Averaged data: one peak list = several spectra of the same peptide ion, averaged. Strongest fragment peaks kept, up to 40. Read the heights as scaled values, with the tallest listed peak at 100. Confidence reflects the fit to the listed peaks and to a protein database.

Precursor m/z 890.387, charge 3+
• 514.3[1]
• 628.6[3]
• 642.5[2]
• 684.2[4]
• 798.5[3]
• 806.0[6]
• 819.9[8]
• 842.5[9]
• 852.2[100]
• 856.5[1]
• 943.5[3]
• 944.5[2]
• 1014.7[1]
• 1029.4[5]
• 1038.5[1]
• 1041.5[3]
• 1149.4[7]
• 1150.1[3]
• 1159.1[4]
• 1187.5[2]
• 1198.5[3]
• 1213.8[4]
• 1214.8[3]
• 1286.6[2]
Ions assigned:
* 514.3 = y4
* 642.5 = y5
* 628.6 = y10++
* 1041.5 = b8
* 806.0 = y13-H2O++
* 943.5 = b8-H3PO4
* 1187.5 = b10-H3PO4
* 944.5 = b8-H3PO4 13C
Peptide: KKEES(+79.97)DEDEDENEEKLKEHTK - fairly confident, 85%
Modifications: phosphorylation on S5; Calculated mass: 2668.1389 Da; Matched intensity: 12%

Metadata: Organism: Plasmodium falciparum. The experiment used CID for fragmentation. Fragment m/z values are accurate only to about 0.5.